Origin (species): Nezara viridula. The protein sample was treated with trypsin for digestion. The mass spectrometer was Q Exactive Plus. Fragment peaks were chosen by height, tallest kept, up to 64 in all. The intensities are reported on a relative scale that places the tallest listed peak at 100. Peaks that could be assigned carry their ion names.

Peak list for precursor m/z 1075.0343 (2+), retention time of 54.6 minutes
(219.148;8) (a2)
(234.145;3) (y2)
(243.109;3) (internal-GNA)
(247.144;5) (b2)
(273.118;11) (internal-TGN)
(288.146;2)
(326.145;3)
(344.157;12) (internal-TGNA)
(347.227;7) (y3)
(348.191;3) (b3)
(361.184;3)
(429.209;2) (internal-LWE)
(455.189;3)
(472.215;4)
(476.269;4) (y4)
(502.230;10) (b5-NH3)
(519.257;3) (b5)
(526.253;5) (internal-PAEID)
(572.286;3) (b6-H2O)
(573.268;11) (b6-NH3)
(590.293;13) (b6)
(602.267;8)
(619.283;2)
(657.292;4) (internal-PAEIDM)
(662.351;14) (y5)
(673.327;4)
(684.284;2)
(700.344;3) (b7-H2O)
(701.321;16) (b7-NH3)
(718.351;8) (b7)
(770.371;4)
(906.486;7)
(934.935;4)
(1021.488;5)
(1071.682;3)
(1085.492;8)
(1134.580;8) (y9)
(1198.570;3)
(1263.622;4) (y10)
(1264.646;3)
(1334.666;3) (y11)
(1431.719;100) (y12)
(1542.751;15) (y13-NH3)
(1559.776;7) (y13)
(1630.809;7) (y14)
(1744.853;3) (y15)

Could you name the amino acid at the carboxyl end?
K = lysine.

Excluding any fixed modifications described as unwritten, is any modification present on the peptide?
The answer is no.

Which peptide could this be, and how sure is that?
FVTGNAQPAEIDMLWELSK, probability 0.99

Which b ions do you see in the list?
b2, b3, b5, b6 and b7.

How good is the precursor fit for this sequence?
The theoretical m/z is 1075.0353, which gives an error of -1.0 ppm.

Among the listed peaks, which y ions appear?
y2, y3, y4, y5, y9, y10, y11, y12, y13, y14 and y15.

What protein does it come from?
NADH dehydrogenase [ubiquinone] flavoprotein 1, mitochondrial (NEZAVI_LOCUS6902, A0A9P0H7P9), residues 408 to 426.